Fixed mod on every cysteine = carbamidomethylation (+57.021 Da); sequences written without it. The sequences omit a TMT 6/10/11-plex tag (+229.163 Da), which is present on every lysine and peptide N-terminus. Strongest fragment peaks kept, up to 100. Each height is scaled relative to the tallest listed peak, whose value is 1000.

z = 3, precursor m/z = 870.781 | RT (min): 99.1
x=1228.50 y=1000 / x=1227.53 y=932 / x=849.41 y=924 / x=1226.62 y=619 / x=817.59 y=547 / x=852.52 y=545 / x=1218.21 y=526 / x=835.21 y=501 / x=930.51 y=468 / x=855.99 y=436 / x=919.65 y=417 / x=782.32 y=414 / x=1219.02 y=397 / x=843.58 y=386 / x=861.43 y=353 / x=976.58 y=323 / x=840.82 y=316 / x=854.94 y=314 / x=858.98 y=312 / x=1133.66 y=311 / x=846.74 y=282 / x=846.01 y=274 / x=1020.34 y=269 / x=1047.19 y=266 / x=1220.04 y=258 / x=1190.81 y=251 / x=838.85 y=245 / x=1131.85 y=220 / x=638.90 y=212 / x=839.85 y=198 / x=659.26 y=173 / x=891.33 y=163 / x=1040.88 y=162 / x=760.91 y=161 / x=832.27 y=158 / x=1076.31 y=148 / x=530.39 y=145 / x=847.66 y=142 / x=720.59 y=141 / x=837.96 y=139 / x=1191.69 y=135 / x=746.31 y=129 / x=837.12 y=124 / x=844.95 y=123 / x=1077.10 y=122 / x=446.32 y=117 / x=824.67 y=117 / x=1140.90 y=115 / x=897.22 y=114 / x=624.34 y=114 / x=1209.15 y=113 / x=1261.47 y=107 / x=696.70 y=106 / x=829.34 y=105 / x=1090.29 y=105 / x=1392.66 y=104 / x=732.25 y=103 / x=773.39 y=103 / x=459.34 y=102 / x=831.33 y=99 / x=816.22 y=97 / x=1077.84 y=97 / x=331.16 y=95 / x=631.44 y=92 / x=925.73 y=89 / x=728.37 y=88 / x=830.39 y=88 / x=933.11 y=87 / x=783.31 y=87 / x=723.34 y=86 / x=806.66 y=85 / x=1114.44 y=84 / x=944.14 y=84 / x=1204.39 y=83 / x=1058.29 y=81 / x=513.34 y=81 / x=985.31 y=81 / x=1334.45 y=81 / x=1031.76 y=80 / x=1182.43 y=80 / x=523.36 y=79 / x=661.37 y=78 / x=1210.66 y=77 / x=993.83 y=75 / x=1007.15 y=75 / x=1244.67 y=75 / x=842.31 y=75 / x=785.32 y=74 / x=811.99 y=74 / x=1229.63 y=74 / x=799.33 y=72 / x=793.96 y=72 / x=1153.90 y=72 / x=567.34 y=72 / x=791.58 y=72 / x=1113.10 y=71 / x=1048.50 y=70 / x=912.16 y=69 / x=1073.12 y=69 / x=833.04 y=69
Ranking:
1. TQAESALCQMQLETEKER, probability 0.99
Formula: C102[13C]8H186N28[15N]2O38S2
Theoretical neutral mass: 2609.3195 Da
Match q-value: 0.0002
From protein: Centrosome-associated protein CEP250 (CEP250, Q9BV73)
Position in protein: 910-927
Taxon: Homo sapiens
Observed mass: 2609.321 Da
Assignments:
y3 661.37
y5 891.33
y5²⁺ 446.32
y7 1133.66
y7²⁺ 567.34
y9 1392.66
y11²⁺ 840.82
y13²⁺ 933.11
y14²⁺ 976.58
y15²⁺ 1040.88
y17²⁺ 1140.90
b1 331.16
b2 459.34
b3 530.39
b4 659.26
b5 746.31
b6 817.59
b7 930.51
y8-NH3 1244.67
b3-NH3 513.34
b5-H2O 728.37
b6-H2O 799.33
y8²⁺ or a4 631.44
y10²⁺ or y17³⁺ 760.91

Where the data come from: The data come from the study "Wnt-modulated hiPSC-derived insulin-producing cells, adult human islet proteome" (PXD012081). Derived from Homo sapiens. Conditions of this sample: run type: fraction series; material: hiPSC-derived pancreatic endocrine cells and adult pancreatic islets (mixed in TMT pool); extract: basic pH reversed-phase peptide fraction. Peptides were produced with trypsin as the protease. MS/MS on Orbitrap Fusion, fragmentation by CID. MS2 resolution: low (0.5 m/z tolerance).